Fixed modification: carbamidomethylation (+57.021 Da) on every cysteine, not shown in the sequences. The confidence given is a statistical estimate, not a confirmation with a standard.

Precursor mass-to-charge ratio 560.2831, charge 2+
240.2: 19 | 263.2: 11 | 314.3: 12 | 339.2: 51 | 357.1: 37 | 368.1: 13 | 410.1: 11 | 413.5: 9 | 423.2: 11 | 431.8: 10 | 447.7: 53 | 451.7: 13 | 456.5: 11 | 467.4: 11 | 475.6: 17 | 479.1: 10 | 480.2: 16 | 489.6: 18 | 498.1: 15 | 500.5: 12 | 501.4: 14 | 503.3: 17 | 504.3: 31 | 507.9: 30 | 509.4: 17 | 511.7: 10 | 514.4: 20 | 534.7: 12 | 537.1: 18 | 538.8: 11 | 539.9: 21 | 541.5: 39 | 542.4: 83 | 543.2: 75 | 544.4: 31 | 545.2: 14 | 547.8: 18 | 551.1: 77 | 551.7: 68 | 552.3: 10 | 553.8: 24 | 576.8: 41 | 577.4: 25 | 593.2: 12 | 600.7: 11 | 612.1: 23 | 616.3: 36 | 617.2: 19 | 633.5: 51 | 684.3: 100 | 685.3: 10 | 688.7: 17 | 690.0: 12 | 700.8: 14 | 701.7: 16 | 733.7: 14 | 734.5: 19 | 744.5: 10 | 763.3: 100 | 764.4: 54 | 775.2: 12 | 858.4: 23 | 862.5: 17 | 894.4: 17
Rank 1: (+42.01)-AGSVFPAWSR
Confidence: 99%
Could also be: none
Precursor mass error: +0.7 ppm | Cleavages seen: 4 of 9 | Source protein: P-type Ca(2+) transporter (KP509_26G011600, A0A8T2RID5) | Position in protein: 2-11 | Species: Ceratopteris richardii
Labelled peaks:
240.2 b_3-H2O
339.2 b_4-H2O
357.1 b_4
431.8 y_7++
504.3 b_5
551.1 parent-H2O++
616.3 y_5
617.2 y_5 iso1
763.3 y_6
764.4 y_6 iso1
858.4 b_8
862.5 y_7

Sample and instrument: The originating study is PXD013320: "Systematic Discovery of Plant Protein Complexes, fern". In terms of species, the sample is from Ceratopteris richardii. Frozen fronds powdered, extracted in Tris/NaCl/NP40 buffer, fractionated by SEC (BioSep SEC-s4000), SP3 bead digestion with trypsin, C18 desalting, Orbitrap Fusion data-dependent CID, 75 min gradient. Experimental condition: run type: fraction series; material: frond extract; extract: native extract, size exclusion chromatography. Digestion protease: trypsin. Which instrument? Orbitrap Fusion. MS2 resolution: low (0.5 m/z tolerance).